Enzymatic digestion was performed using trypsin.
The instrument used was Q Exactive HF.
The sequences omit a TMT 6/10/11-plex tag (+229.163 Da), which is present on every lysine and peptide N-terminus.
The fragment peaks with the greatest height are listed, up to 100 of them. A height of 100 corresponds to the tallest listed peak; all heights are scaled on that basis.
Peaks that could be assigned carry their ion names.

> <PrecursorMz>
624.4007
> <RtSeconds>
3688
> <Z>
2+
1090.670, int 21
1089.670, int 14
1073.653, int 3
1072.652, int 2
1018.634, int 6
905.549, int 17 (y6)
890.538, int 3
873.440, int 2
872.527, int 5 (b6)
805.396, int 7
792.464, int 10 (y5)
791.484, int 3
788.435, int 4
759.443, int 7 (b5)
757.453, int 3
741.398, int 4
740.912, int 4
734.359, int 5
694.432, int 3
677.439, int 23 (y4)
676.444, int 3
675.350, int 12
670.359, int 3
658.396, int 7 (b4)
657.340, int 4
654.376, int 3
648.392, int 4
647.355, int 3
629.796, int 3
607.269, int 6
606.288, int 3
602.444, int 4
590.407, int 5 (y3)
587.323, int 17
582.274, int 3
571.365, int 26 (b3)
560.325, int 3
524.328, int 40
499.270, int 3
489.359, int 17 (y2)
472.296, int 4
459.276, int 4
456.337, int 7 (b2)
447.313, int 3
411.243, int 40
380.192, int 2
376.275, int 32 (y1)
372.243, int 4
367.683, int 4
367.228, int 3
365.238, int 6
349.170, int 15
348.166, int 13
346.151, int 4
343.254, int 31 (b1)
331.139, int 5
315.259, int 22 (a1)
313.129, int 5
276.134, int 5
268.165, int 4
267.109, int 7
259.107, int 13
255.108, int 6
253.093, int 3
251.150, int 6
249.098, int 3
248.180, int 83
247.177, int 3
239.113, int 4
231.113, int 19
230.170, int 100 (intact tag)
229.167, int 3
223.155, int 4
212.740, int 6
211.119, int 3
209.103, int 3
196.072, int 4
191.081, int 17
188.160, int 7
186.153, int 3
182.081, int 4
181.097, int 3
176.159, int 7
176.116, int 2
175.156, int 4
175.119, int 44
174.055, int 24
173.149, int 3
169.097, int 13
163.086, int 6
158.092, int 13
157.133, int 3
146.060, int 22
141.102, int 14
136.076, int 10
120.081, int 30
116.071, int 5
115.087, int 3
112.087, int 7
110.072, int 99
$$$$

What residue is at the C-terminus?
That is lysine (K).

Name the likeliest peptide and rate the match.
ILDSTLK (0.98)

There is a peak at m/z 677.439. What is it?
Peak at m/z 677.439, assigned y4: the last 4 residues (STLK), charge 1+.

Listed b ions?
b1, b2, b3, b4, b5 and b6.

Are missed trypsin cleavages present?
No site was missed.